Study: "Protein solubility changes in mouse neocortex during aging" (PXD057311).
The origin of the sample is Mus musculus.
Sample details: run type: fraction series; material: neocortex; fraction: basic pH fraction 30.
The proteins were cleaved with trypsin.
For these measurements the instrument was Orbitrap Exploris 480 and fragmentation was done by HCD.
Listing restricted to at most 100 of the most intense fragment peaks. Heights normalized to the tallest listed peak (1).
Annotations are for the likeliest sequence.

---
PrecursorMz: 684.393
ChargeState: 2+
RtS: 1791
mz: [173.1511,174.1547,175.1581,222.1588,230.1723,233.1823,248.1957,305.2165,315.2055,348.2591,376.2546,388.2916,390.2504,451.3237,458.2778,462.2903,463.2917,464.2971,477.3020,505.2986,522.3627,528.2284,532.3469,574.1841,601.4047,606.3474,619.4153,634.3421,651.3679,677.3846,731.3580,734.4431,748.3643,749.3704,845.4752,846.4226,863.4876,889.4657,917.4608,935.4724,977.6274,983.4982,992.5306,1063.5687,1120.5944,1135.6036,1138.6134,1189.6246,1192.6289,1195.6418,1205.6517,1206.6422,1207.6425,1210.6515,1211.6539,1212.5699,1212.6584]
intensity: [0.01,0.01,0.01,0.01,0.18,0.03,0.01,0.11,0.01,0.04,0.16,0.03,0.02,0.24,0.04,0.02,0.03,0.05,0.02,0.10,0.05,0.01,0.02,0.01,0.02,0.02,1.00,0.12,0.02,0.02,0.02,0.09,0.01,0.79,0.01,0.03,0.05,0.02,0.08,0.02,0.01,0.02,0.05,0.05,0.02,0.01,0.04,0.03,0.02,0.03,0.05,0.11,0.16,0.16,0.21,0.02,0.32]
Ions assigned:
- y1 +K[+304.2071], 451.3237
- y2 +A, 522.3627
- y3 +P, 619.4153
- y4 +D, 734.4431
- y5 +E, 863.4876
- y6 +E, 992.5306
- b1 +[+304.2071]-A, 376.2546
- b2 +E, 505.2986
- b3 +E, 634.3421
- b4 +D, 749.3704
- b5 +P, 846.4226
- b6 +A, 917.4608
- y3-H2O, 601.4047
- y5-H2O, 845.4752
- b4-H2O, 731.3580
- a1, 348.2591
- a2, 477.3020
- a3, 606.3474
- a6, 889.4657
- whole tag, 305.2165
Putative peptide: [+304.2071]-AEEDPAK[+304.2071] (prob. 99%)
Modified residues: a TMTpro tag on the N-terminus and a TMTpro tag on K7
Chemical formula: C47[13C]14H100N10[15N]4O20
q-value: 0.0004
From protein: Phosphatidylinositol transfer protein alpha isoform (Pitpna, P53810)
Order taken from the database: none